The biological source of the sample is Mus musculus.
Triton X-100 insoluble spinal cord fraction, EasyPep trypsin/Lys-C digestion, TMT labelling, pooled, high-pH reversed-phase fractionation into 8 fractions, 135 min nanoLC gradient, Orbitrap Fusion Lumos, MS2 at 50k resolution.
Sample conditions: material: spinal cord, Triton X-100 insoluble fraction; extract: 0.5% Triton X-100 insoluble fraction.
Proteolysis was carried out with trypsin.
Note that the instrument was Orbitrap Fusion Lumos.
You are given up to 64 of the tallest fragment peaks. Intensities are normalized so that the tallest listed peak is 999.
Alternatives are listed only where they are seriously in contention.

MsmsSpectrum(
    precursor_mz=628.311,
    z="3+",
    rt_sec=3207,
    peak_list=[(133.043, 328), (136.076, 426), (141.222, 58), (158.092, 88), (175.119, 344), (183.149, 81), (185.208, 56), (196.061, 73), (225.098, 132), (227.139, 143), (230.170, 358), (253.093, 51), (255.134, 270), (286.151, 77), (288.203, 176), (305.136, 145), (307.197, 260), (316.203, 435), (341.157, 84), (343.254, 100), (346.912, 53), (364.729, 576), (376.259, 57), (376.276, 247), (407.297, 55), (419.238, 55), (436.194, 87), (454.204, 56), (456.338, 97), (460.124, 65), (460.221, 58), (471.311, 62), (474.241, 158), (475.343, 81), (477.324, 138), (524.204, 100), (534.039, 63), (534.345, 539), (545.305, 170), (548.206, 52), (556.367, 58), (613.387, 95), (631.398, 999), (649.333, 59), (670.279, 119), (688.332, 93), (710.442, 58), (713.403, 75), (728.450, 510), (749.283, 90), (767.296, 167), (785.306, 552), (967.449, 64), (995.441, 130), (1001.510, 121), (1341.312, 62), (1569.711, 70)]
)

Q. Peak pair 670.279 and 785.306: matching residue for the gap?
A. The two peaks differ by 115.027; this matches aspartate (D), residue mass 115.027.

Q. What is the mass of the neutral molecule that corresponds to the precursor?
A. By the relation M = (m/z − 1.00728) × 3, M is 1881.911 Da.

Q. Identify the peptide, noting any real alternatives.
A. HSQTTDDPLC[Carbamidomethyl]PPGTK[TMT6plex] (very high, 99%)

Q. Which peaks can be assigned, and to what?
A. immonium C(cam) = 133.04, b2+ = 225.10, cleaved tag = 230.17, y4-H2O++ = 307.20, y4++ = 316.20, y5++ = 364.73, y1+ = 376.28, b4-H2O+ = 436.19, b4+ = 454.20, y2+ = 477.32, y3+ = 534.35, y4-H2O+ = 613.39, y4+ = 631.40, b6+ = 670.28, y5-H2O+ = 710.44, y5+ = 728.45, b7-H2O+ = 767.30, b7+ = 785.31, a9+ = 967.45, b9+ = 995.44

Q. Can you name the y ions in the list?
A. y1, y2, y3, y4 and y5.